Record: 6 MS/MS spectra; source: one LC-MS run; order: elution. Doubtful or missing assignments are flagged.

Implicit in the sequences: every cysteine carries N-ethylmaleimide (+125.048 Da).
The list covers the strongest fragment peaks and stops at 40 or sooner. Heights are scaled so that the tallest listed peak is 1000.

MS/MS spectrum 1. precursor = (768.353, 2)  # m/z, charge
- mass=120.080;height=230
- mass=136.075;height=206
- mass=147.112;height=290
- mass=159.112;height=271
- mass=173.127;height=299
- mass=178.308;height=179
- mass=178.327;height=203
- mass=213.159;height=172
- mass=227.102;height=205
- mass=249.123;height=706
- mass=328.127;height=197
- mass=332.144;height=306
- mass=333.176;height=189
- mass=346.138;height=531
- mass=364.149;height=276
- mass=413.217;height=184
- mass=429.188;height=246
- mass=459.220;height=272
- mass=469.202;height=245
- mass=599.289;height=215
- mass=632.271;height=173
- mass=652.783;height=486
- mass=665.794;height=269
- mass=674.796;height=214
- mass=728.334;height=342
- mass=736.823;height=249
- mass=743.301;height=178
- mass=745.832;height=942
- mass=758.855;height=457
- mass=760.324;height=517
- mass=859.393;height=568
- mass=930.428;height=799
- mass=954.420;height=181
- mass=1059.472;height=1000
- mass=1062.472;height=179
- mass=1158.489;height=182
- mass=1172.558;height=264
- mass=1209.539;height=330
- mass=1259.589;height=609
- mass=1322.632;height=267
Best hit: EFSIEAVQYHPES
Posterior probability: 99%
Alternative assignments: none close
Intensity explained: 54%; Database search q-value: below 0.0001; Observed mass: 1534.691 Da; Order not fixed by the main ion series: E1-F2, P11-S13
Assigned peaks:
- mass=120.080;height=230 <immonium F>
- mass=136.075;height=206 <immonium Y>
- mass=147.112;height=290 <none>
- mass=159.112;height=271 <none>
- mass=173.127;height=299 <none>
- mass=178.308;height=179 <none>
- mass=178.327;height=203 <none>
- mass=213.159;height=172 <none>
- mass=227.102;height=205 <PE internal>
- mass=249.123;height=706 <a2>
- mass=328.127;height=197 <none>
- mass=332.144;height=306 <y3>
- mass=333.176;height=189 <none>
- mass=346.138;height=531 <b3-18>
- mass=364.149;height=276 <b3>
- mass=413.217;height=184 <none>
- mass=429.188;height=246 <QYH internal>
- mass=459.220;height=272 <b4-18>
- mass=469.202;height=245 <y4>
- mass=599.289;height=215 <none>
- mass=632.271;height=173 <y5>
- mass=652.783;height=486 <none>
- mass=665.794;height=269 <none>
- mass=674.796;height=214 <none>
- mass=728.334;height=342 <none>
- mass=736.823;height=249 <none>
- mass=743.301;height=178 <y6-17>
- mass=745.832;height=942 <none>
- mass=758.855;height=457 <none>
- mass=760.324;height=517 <y6>
- mass=859.393;height=568 <y7>
- mass=930.428;height=799 <y8>
- mass=954.420;height=181 <none>
- mass=1059.472;height=1000 <y9>
- mass=1062.472;height=179 <none>
- mass=1158.489;height=182 <none>
- mass=1172.558;height=264 <y10>
- mass=1209.539;height=330 <none>
- mass=1259.589;height=609 <y11>
- mass=1322.632;height=267 <none>

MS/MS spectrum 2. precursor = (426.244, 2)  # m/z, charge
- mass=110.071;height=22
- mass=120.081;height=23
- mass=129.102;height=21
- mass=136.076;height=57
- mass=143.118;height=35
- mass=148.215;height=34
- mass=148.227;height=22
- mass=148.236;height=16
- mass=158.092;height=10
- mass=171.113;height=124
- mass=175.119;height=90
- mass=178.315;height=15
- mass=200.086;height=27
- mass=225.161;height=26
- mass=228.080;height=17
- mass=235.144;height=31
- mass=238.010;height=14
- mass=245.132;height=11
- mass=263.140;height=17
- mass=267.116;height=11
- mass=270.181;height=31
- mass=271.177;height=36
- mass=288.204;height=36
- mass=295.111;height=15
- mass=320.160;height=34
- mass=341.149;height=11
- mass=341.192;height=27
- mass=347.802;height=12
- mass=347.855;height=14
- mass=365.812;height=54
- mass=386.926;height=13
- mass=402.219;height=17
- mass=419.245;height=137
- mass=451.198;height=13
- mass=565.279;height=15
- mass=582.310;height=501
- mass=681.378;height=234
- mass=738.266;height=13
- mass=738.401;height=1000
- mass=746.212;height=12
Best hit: IGVYMIR
Posterior probability: 99%
Alternative assignments: none close
Intensity explained: 87%; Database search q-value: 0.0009; Observed mass: 850.473 Da; Order not fixed by the main ion series: none
Assigned peaks:
- mass=110.071;height=22 <none>
- mass=120.081;height=23 <none>
- mass=129.102;height=21 <none>
- mass=136.076;height=57 <immonium Y>
- mass=143.118;height=35 <a2>
- mass=148.215;height=34 <none>
- mass=148.227;height=22 <none>
- mass=148.236;height=16 <none>
- mass=158.092;height=10 <y1-17>
- mass=171.113;height=124 <b2>
- mass=175.119;height=90 <y1>
- mass=178.315;height=15 <none>
- mass=200.086;height=27 <none>
- mass=225.161;height=26 <none>
- mass=228.080;height=17 <none>
- mass=235.144;height=31 <VY-28 internal>
- mass=238.010;height=14 <none>
- mass=245.132;height=11 <MI internal>
- mass=263.140;height=17 <VY internal>
- mass=267.116;height=11 <YM-28 internal>
- mass=270.181;height=31 <b3>
- mass=271.177;height=36 <y2-17>
- mass=288.204;height=36 <y2>
- mass=295.111;height=15 <YM internal>
- mass=320.160;height=34 <GVY internal>
- mass=341.149;height=11 <none>
- mass=341.192;height=27 <y5^2+>
- mass=347.802;height=12 <none>
- mass=347.855;height=14 <none>
- mass=365.812;height=54 <none>
- mass=386.926;height=13 <none>
- mass=402.219;height=17 <y3-17>
- mass=419.245;height=137 <y3>
- mass=451.198;height=13 <GVYM internal>
- mass=565.279;height=15 <y4-17>
- mass=582.310;height=501 <y4>
- mass=681.378;height=234 <y5>
- mass=738.266;height=13 <none>
- mass=738.401;height=1000 <y6>
- mass=746.212;height=12 <none>

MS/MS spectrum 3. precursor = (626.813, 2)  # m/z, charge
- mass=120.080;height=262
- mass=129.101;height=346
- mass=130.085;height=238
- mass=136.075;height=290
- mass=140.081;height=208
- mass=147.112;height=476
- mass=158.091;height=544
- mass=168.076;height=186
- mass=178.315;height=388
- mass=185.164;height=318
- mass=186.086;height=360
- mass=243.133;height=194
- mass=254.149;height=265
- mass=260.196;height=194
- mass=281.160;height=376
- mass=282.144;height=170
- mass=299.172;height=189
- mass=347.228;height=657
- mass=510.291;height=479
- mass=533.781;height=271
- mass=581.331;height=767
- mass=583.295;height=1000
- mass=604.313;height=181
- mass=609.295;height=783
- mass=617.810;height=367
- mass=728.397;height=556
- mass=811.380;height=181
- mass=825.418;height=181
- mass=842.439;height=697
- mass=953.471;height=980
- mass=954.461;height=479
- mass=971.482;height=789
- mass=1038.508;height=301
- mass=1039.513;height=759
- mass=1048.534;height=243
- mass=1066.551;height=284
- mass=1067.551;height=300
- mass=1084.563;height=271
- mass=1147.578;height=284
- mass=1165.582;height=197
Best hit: N(-17.03)ALENFAYSLK
Posterior probability: 30%
Alternative assignments: NALEN(-17.03)FAYSLK (10%)
Observed mass: 1251.611 Da
Assigned peaks for the leading candidate:
- mass=120.080;height=262 <immonium F>
- mass=129.101;height=346 <y1-18>
- mass=130.085;height=238 <y1-17>
- mass=136.075;height=290 <immonium Y>
- mass=140.081;height=208 <none>
- mass=147.112;height=476 <y1>
- mass=158.091;height=544 <none>
- mass=168.076;height=186 <none>
- mass=178.315;height=388 <none>
- mass=185.164;height=318 <none>
- mass=186.086;height=360 <none>
- mass=243.133;height=194 <LE internal>
- mass=254.149;height=265 <a3>
- mass=260.196;height=194 <y2>
- mass=281.160;height=376 <none>
- mass=282.144;height=170 <b3>
- mass=299.172;height=189 <none>
- mass=347.228;height=657 <y3>
- mass=510.291;height=479 <y4>
- mass=533.781;height=271 <y9-18^2+>
- mass=581.331;height=767 <y5>
- mass=583.295;height=1000 <none>
- mass=604.313;height=181 <none>
- mass=609.295;height=783 <none>
- mass=617.810;height=367 <p-18^2+>
- mass=728.397;height=556 <y6>
- mass=811.380;height=181 <none>
- mass=825.418;height=181 <y7-17>
- mass=842.439;height=697 <y7>
- mass=953.471;height=980 <y8-18>
- mass=954.461;height=479 <y8-17>
- mass=971.482;height=789 <y8>
- mass=1038.508;height=301 <none>
- mass=1039.513;height=759 <none>
- mass=1048.534;height=243 <none>
- mass=1066.551;height=284 <y9-18>
- mass=1067.551;height=300 <y9-18 iso1>
- mass=1084.563;height=271 <y9>
- mass=1147.578;height=284 <none>
- mass=1165.582;height=197 <none>

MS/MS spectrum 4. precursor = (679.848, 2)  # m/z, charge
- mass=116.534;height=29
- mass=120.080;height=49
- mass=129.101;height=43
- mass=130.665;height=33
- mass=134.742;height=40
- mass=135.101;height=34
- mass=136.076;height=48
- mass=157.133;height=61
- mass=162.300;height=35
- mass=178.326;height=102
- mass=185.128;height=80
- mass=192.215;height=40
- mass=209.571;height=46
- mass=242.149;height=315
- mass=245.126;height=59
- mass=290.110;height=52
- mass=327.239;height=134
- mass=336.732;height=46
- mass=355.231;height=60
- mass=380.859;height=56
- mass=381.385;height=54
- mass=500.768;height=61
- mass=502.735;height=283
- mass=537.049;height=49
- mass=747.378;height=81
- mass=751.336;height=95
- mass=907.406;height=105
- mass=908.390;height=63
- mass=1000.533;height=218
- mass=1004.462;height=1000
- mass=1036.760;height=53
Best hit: ALGLPGVNAEMMR
Posterior probability: 90%
Alternative assignments: none close
Intensity explained: 60%; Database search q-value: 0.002; Observed mass: 1357.681 Da; Order not fixed by the main ion series: A1-L2, G6-R13
Assigned peaks:
- mass=116.534;height=29 <none>
- mass=120.080;height=49 <none>
- mass=129.101;height=43 <none>
- mass=130.665;height=33 <none>
- mass=134.742;height=40 <none>
- mass=135.101;height=34 <none>
- mass=136.076;height=48 <none>
- mass=157.133;height=61 <a2>
- mass=162.300;height=35 <none>
- mass=178.326;height=102 <none>
- mass=185.128;height=80 <b2>
- mass=192.215;height=40 <none>
- mass=209.571;height=46 <none>
- mass=242.149;height=315 <b3>
- mass=245.126;height=59 <none>
- mass=290.110;height=52 <none>
- mass=327.239;height=134 <a4>
- mass=336.732;height=46 <none>
- mass=355.231;height=60 <b4>
- mass=380.859;height=56 <none>
- mass=381.385;height=54 <none>
- mass=500.768;height=61 <none>
- mass=502.735;height=283 <y9^2+>
- mass=537.049;height=49 <none>
- mass=747.378;height=81 <none>
- mass=751.336;height=95 <none>
- mass=907.406;height=105 <y8>
- mass=908.390;height=63 <none>
- mass=1000.533;height=218 <none>
- mass=1004.462;height=1000 <y9>
- mass=1036.760;height=53 <none>

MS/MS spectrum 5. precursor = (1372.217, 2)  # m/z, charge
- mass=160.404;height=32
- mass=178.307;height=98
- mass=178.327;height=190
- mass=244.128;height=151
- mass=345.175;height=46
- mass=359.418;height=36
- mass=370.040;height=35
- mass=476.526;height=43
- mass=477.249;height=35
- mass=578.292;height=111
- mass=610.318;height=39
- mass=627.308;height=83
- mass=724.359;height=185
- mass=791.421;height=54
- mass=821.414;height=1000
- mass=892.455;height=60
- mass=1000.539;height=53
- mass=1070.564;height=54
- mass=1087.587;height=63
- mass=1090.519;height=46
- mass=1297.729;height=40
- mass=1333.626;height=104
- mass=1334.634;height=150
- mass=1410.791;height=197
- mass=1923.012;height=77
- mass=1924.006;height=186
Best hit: LFAESNKPISPLLPEQSAPPPGQTPQ
Posterior probability: 90%
Alternative assignments: none close
Intensity explained: 73%; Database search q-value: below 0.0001; Observed mass: 2742.419 Da; Order not fixed by the main ion series: L1-I9, P11-L13, P14-S17, P21-Q23, P25-Q26
Assigned peaks:
- mass=160.404;height=32 <none>
- mass=178.307;height=98 <none>
- mass=178.327;height=190 <none>
- mass=244.128;height=151 <y2>
- mass=345.175;height=46 <y3>
- mass=359.418;height=36 <none>
- mass=370.040;height=35 <none>
- mass=476.526;height=43 <none>
- mass=477.249;height=35 <none>
- mass=578.292;height=111 <PPPGQT internal>
- mass=610.318;height=39 <none>
- mass=627.308;height=83 <y6>
- mass=724.359;height=185 <y7>
- mass=791.421;height=54 <none>
- mass=821.414;height=1000 <y8>
- mass=892.455;height=60 <y9>
- mass=1000.539;height=53 <b9>
- mass=1070.564;height=54 <none>
- mass=1087.587;height=63 <b10>
- mass=1090.519;height=46 <y11-17>
- mass=1297.729;height=40 <none>
- mass=1333.626;height=104 <y13>
- mass=1334.634;height=150 <y13 iso1>
- mass=1410.791;height=197 <b13>
- mass=1923.012;height=77 <b18>
- mass=1924.006;height=186 <none>

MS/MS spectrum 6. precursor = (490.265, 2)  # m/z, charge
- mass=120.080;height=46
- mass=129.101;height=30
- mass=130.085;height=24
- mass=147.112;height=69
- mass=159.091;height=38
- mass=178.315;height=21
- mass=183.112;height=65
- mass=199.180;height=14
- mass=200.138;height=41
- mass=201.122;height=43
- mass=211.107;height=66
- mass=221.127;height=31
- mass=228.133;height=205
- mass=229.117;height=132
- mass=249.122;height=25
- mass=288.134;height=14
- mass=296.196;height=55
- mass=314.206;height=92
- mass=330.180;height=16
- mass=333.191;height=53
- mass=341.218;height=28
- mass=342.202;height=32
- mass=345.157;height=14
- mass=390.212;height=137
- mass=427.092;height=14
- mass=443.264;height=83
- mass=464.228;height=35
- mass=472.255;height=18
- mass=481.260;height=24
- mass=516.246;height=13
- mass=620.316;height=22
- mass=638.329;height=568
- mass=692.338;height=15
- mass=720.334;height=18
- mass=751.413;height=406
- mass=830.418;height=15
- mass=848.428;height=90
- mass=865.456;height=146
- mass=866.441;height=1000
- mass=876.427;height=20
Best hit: LN(+0.98)LFTGWK
Posterior probability: 95%
Alternative assignments: none close
Intensity explained: 78%; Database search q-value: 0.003; Observed mass: 978.515 Da; Order not fixed by the main ion series: F4-T5
Assigned peaks:
- mass=120.080;height=46 <immonium F>
- mass=129.101;height=30 <y1-18>
- mass=130.085;height=24 <y1-17>
- mass=147.112;height=69 <y1>
- mass=159.091;height=38 <immonium W>
- mass=178.315;height=21 <none>
- mass=183.112;height=65 <none>
- mass=199.180;height=14 <none>
- mass=200.138;height=41 <none>
- mass=201.122;height=43 <a2>
- mass=211.107;height=66 <b2-18>
- mass=221.127;height=31 <FT-28 internal>
- mass=228.133;height=205 <none>
- mass=229.117;height=132 <b2>
- mass=249.122;height=25 <FT internal>
- mass=288.134;height=14 <none>
- mass=296.196;height=55 <none>
- mass=314.206;height=92 <a3>
- mass=330.180;height=16 <none>
- mass=333.191;height=53 <y2>
- mass=341.218;height=28 <none>
- mass=342.202;height=32 <b3>
- mass=345.157;height=14 <TGW internal>
- mass=390.212;height=137 <y3>
- mass=427.092;height=14 <none>
- mass=443.264;height=83 <none>
- mass=464.228;height=35 <none>
- mass=472.255;height=18 <none>
- mass=481.260;height=24 <p-18^2+>
- mass=516.246;height=13 <none>
- mass=620.316;height=22 <y5-18>
- mass=638.329;height=568 <y5>
- mass=692.338;height=15 <none>
- mass=720.334;height=18 <none>
- mass=751.413;height=406 <y6>
- mass=830.418;height=15 <none>
- mass=848.428;height=90 <y7-18>
- mass=865.456;height=146 <none>
- mass=866.441;height=1000 <y7>
- mass=876.427;height=20 <none>

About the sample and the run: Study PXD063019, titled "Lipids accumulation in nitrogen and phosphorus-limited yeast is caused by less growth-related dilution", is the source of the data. Organisms in this study: Yarrowia lipolytica and Rhodotorula toruloides. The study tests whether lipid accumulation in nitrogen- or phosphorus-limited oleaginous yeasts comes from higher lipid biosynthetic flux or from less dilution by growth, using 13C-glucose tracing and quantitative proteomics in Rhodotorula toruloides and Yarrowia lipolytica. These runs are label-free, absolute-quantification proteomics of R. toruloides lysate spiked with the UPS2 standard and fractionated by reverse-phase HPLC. Recorded for this sample: strain: IFO0880; material: cells; method: label-free data-dependent acquisition, Orbitrap Fusion Lumos. The peptides come from proteins digested with trypsin. Fragmentation type: HCD.